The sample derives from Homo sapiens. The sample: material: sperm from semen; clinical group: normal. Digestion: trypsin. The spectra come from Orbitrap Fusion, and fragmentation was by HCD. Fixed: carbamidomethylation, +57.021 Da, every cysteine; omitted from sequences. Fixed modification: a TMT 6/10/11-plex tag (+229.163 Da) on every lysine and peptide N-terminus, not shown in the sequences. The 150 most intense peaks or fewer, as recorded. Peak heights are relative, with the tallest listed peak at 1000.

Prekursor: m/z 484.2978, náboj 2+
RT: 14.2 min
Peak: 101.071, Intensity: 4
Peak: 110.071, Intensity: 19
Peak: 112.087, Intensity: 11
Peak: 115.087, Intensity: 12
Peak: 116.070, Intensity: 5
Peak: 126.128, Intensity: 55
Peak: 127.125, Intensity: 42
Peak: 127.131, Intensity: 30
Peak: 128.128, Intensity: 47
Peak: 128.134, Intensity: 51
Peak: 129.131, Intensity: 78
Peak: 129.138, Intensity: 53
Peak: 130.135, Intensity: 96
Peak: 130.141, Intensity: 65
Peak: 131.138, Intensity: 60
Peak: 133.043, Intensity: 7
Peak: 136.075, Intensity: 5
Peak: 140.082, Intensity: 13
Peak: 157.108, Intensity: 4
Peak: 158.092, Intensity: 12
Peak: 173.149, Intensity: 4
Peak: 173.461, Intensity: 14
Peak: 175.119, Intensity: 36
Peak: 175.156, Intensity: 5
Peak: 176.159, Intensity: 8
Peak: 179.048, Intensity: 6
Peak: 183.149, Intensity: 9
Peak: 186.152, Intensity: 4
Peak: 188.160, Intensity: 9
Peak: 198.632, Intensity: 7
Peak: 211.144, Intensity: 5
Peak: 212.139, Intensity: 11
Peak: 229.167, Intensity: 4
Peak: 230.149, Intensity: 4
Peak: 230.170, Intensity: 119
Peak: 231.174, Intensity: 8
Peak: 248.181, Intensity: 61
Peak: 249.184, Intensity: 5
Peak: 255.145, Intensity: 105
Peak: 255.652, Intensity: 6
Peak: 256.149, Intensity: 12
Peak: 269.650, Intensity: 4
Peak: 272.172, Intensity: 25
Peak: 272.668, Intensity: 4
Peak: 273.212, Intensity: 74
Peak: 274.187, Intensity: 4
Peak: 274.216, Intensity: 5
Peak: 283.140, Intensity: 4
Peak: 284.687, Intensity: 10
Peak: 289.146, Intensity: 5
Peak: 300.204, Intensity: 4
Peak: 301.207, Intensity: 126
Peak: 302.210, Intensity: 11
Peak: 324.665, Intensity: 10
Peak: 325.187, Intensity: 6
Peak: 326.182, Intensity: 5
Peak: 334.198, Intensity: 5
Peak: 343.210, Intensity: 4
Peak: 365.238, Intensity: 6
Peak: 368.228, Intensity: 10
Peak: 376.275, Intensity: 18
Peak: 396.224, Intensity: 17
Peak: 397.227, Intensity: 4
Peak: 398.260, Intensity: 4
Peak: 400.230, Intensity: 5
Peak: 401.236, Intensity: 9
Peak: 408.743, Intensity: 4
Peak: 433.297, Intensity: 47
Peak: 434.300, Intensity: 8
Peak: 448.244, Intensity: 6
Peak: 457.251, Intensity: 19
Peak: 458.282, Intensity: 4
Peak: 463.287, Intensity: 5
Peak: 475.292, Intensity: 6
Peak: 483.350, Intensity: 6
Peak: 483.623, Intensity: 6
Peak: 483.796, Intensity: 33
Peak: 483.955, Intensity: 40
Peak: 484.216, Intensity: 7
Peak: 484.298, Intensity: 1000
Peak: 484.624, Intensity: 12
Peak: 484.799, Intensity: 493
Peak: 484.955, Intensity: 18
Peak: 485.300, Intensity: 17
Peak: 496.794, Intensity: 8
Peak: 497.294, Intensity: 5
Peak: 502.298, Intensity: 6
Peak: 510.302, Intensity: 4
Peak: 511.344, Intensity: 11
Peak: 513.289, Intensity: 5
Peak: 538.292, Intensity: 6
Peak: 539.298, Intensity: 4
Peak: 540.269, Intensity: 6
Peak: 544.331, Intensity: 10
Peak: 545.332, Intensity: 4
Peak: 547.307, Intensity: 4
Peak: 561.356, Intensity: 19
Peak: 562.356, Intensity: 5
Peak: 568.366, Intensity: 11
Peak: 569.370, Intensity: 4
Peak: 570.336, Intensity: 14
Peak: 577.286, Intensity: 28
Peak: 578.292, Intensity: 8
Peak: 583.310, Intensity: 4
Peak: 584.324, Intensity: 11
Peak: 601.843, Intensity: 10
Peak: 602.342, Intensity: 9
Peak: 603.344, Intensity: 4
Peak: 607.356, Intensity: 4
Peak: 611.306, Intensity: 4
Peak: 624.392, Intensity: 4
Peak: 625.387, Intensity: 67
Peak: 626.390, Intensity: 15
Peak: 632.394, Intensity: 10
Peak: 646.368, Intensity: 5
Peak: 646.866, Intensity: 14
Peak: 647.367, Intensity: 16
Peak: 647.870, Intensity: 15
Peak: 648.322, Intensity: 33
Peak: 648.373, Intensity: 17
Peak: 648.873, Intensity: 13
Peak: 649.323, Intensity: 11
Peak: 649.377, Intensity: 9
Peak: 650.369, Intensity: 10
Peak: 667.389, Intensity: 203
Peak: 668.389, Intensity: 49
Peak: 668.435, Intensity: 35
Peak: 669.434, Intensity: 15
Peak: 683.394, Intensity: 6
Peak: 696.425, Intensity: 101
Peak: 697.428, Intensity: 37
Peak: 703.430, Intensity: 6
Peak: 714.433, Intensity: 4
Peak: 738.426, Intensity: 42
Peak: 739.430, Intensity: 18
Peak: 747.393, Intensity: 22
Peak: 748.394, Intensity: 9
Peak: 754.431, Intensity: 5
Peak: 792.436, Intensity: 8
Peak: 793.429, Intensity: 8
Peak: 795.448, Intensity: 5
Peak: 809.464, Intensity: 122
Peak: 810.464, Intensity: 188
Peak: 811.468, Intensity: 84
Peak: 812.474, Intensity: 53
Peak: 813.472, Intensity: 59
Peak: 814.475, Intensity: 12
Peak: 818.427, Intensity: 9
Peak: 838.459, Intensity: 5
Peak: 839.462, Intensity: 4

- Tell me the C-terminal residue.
  Arginine, symbol R.

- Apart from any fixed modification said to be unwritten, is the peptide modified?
  No reportable modification.

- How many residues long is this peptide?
  The peptide is 8 residues long.

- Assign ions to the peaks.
  y1 175.119, y2 272.172, y3 343.210, y4 400.230, y5 457.251, y6 570.336, y7 667.389, y7^2 334.198, b1 301.207, b2 398.260, b3 511.344, b4 568.366, b5 625.387, b6 696.425, y1-H2O 157.108, y1-NH3 158.092, y2-NH3 255.145, y3-NH3 326.182, a1 273.212, parent-H2O^2 475.292, parent^2 484.298, GGAP internal 283.140, PLGG internal 325.187, PLGGA internal 396.224, Imm-R-NH3 112.087, intact tag 230.170, tag reporter 126.128, tag reporter 127.125, tag reporter 127.131, tag reporter 128.128, tag reporter 128.134, tag reporter 129.131, tag reporter 129.138, tag reporter 130.135, tag reporter 130.141, tag reporter 131.138, intact tag 13C 231.174, y2-NH3 13C 256.149, a1 13C 274.216, b1 13C 302.210, PLGGA internal 13C 397.227, parent^2 13C 484.799, parent^2 13C2 485.300, b4 13C 569.370, b5 13C 626.390, y7 13C 668.389, b6 13C 697.428

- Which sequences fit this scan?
  APLGGAPR (0.99)

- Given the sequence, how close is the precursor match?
  Theoretical m/z 484.2980; mass error -0.3 ppm.

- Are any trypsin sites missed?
  No site was missed.